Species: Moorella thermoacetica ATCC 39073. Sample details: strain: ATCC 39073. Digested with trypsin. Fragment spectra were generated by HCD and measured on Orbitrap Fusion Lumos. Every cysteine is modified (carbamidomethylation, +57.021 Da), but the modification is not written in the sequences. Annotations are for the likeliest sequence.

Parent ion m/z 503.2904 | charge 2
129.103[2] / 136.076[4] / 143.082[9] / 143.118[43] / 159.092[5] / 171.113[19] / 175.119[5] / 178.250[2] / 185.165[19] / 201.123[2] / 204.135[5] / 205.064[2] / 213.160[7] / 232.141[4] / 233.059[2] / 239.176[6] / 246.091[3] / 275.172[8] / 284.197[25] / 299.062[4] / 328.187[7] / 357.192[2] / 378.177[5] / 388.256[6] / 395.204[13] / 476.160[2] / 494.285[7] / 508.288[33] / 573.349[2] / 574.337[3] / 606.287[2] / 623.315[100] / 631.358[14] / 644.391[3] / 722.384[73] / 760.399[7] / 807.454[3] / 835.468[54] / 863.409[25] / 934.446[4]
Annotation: {"175.119": "y1", "232.141": "y2", "395.204": "y3", "508.288": "y4", "623.315": "y5", "722.384": "y6", "835.468": "y7", "171.113": "b2", "284.197": "b3", "378.177": "y3-NH3", "606.287": "y5-NH3", "143.118": "a2", "494.285": "precursor-H2O^2+", "185.165": "internal LV-CO", "213.160": "internal LV", "328.187": "internal LVD", "136.076": "Imm-Y"}
Likeliest peptide: GILVDIYGR
Conf.: 0.99
PTMs: none
Elemental formula: C46H76N12O13
Bond coverage: 7 of 8
Termini: one end was not made by the enzyme
Residues the ladder does not order: G1-I2